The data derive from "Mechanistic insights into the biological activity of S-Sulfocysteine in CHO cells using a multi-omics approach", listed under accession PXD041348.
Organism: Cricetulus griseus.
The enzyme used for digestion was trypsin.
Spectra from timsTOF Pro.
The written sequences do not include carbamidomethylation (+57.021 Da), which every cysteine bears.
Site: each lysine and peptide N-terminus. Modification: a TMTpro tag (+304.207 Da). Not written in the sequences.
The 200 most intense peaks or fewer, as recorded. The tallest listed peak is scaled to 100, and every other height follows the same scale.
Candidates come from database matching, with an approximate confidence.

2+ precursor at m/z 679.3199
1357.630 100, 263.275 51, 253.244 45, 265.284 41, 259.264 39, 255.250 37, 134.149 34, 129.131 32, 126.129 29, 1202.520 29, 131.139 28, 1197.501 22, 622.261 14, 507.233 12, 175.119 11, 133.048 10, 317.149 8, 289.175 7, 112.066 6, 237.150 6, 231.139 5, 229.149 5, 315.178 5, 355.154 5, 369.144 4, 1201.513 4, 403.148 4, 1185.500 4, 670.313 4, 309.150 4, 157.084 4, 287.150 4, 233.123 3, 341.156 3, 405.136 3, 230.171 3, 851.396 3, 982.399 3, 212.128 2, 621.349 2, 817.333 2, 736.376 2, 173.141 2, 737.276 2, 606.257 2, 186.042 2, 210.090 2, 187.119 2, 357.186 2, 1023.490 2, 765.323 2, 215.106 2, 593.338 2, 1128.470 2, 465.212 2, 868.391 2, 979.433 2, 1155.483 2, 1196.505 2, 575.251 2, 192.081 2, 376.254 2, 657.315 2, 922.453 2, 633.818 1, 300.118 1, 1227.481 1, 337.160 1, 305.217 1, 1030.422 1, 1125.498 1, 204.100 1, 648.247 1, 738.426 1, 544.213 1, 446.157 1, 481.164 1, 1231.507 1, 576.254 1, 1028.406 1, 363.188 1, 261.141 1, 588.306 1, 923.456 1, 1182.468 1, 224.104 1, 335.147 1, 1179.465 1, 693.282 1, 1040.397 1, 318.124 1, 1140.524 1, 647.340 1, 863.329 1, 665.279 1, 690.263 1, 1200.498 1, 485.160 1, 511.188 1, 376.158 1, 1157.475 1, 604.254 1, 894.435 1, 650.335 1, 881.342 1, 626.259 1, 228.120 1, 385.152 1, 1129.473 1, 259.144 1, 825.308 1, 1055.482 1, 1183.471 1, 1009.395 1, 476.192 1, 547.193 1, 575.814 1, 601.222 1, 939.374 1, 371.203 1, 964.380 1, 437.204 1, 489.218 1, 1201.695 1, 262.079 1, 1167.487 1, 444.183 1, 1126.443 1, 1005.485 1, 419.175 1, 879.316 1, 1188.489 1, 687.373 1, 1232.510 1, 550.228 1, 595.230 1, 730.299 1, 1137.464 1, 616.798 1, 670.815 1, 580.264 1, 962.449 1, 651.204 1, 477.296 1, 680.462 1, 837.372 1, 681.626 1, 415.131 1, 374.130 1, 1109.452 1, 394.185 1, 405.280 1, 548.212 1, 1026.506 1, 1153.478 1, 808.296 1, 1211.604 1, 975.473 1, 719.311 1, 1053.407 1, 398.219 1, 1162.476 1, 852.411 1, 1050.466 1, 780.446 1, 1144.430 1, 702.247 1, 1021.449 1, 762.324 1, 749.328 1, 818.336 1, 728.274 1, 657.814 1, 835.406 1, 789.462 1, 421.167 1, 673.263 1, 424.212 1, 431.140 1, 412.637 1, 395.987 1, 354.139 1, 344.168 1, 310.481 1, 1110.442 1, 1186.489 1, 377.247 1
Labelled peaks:
tag reporter	126.129
tag reporter	129.131
tag reporter	131.139
tag reporter	134.149
y1	175.119
y2-NH3	318.124
y2	335.147
y6 2+	369.144
b1	376.254
y3-NH3	419.175
b2	477.296
y4-H2O	489.218
y4	507.233
y5-H2O	604.254
b4	621.349
y5	622.261
precursor-H2O 2+	670.313
precursor-H2O 2+ M+1	670.815
b5	736.376
y6	737.276
b6	851.396
y8-H2O	863.329
y8	881.342
b7	922.453
b7 M+1	923.456
y9-H2O	964.380
y9	982.399
b8-H2O	1005.485
b8	1023.490
precursor	1357.630
Best candidate: ATGSDDATCR, probability 0.75; else other, probability 0.25
Precursor neutral mass: 1356.625 Da